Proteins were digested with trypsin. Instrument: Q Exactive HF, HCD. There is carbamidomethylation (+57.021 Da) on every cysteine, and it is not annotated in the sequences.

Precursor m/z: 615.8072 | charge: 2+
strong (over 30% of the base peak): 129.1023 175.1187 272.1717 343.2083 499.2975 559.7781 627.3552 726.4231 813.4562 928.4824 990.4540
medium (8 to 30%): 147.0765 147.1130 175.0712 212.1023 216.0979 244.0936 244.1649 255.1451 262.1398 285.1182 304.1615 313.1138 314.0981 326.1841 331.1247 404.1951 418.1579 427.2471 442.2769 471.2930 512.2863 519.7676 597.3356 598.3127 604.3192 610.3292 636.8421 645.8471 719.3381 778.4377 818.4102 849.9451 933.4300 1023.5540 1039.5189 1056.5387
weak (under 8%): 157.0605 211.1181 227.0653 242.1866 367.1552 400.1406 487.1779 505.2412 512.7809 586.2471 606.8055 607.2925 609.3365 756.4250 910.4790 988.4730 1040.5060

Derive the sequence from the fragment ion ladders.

Precursor at m/z 615.8072 and 2+, hence neutral mass 1229.600 Da.

We read the y series from the C-terminus, starting from water plus a proton (19.018):
y1 175.1187: +156.1009 = R
y2 272.1717: +97.0530 = P
y3 343.2083: +71.0366 = A
y4 442.2769: +99.0686 = V
y5 499.2975: +57.0206 = G
y6 627.3552: +128.0577 = Q
y7 726.4231: +99.0679 = V
y8 813.4562: +87.0331 = S
y9 928.4824: +115.0262 = D
y10 1056.5387: +128.0563 = Q
Final y -> MH+: 174.07 = perhaps S + S

b ions in order from the N-terminus, measured from a proton (1.007):
b2 175.0712: +174.0639 = perhaps S + S
b4 418.1579: +243.0867 = a gap consistent with D + Q, or E + N, or G + W

So far the sequence reads [gap 174.0639]QDSVQGVAPR, with masses in place of the unread parts.

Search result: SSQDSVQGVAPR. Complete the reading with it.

The gap of 174.0639 is SS, calculated 174.064.
The peptide's calculated mass is 1229.600 Da.

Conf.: 0.99
Peak labels:
ion	m/z
a2	147.0765
b2-H2O	157.0605
b2	175.0712
y1	175.1187
internal SQ	216.0979
internal QD	244.0936
y2-NH3	255.1451
y2	272.1717
b3-H2O	285.1182
internal SQD-H2O	313.1138
y3-NH3	326.1841
internal SQD	331.1247
y3	343.2083
b4	418.1579
y4	442.2769
b5-H2O	487.1779
y5	499.2975
y10-H2O²⁺	519.7676
b6-H2O	586.2471
precursor-H2O²⁺	606.8055
precursor-NH3²⁺	607.2925
y6-NH3	610.3292
y6	627.3552
y7	726.4231
y8	813.4562
y9-H2O	910.4790
y9	928.4824
y10-NH3	1039.5189
y10	1056.5387